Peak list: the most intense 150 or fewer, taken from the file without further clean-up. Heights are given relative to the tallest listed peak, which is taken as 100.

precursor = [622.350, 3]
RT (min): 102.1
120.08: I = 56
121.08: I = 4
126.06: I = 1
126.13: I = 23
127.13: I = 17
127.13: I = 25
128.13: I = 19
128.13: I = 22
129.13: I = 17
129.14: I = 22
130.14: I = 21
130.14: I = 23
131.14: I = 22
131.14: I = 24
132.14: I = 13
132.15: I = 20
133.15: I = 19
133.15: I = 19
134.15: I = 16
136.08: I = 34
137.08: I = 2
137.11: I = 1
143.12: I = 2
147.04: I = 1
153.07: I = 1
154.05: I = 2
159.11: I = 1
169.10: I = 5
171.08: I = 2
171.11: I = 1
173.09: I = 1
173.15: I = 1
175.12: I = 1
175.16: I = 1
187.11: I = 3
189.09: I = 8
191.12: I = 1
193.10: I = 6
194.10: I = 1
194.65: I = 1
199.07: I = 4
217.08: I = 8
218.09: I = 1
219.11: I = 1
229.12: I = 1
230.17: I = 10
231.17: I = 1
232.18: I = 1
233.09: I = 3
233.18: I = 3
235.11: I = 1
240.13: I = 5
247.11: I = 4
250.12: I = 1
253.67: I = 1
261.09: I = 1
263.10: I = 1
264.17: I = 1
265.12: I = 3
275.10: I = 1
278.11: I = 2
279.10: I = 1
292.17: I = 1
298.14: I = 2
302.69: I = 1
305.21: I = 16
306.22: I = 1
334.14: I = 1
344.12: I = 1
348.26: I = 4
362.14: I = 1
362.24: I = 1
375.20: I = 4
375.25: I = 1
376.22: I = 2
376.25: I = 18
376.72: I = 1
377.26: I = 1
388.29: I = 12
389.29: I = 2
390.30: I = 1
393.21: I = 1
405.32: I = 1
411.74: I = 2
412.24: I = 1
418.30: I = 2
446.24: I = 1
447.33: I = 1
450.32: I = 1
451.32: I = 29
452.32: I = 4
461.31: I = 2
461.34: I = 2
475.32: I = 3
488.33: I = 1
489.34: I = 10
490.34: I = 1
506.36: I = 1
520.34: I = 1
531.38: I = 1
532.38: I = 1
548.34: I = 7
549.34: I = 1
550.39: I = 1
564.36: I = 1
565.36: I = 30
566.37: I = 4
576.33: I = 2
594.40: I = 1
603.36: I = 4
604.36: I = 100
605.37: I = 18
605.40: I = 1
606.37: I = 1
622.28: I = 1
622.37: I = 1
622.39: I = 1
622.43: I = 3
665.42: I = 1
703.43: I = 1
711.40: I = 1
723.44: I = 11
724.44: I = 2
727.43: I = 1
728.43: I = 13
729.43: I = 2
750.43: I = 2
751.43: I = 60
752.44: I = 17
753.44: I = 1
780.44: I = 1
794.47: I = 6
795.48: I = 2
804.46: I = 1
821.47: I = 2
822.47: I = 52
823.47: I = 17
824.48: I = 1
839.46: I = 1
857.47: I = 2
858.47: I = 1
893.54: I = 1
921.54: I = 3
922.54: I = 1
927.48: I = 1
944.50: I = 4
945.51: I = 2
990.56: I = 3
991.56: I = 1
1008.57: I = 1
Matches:
  (tmtpro)-ALDFAVSEYNK(tmtpro) | almost certain
Matched intensity: 89% | Cleavages seen: 10 of 10 | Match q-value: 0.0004 | Organism: Rattus norvegicus | Measured neutral mass: 1864.028 Da
Labelled peaks: 604.36 b3, 751.43 b4, 120.08 immonium F, 822.47 b5, 136.08 immonium Y, 565.36 y2, 451.32 y1, 127.13 reporter, 131.14 reporter, 126.13 reporter, 130.14 reporter, 129.14 reporter, 131.14 reporter, 128.13 reporter, 130.14 reporter, 132.15 reporter, 133.15 reporter, 133.15 reporter, 128.13 reporter, 605.37 b3 iso1, 376.25 b1, 752.44 b4 iso1, 129.13 reporter, 823.47 b5 iso1, 127.13 reporter, 134.15 reporter, 305.21 intact tag, 132.14 reporter, 728.43 y3, 723.44 a4, 489.34 b2, 217.08 internal SE, 189.09 internal SE-28, 548.34 y2-17, 794.47 a5, 169.10 internal VS-18, 348.26 a1, 944.50 y5, 566.37 y2 iso1, 452.32 y1 iso1, 199.07 internal SE-18, 121.08 immonium F iso1, 187.11 internal VS, 990.56 b7-18, 921.54 b6, 729.43 y3 iso1, 143.12 internal AV-28, 137.08 immonium Y iso1, 795.48 a5 iso1, 724.44 a4 iso1, 857.47 y4, 461.34 a2, 278.11 internal YN, 945.51 y5 iso1, 377.26 b1 iso1, 606.37 b3 iso2, 753.44 b4 iso2, 711.40 y3-17, 219.11 internal FA, 490.34 b2 iso1, 804.46 b5-18, 824.48 b5 iso2, 893.54 a6, 159.11 internal VS-28, 991.56 b7-18 iso1, 839.46 y4-18, 229.12 internal LD, 171.11 internal AV, 235.11 internal DF-28, 549.34 y2-17 iso1, 306.22 intact tag iso1, 191.12 internal FA-28, 858.47 y4 iso1, 334.14 internal DFA, 218.09 internal SE iso1, 922.54 b6 iso1, 250.12 internal YN-28, 1008.57 b7, 263.10 internal DF, 927.48 y5-17

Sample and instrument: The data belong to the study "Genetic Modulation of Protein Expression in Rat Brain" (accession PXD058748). Sampled organism(s): Rattus norvegicus. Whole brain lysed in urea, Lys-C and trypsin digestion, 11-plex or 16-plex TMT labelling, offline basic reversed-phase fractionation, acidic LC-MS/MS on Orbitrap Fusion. Conditions of this sample: material: whole brain. The protease here was trypsin. Instrument: Orbitrap Fusion (fragmentation by HCD).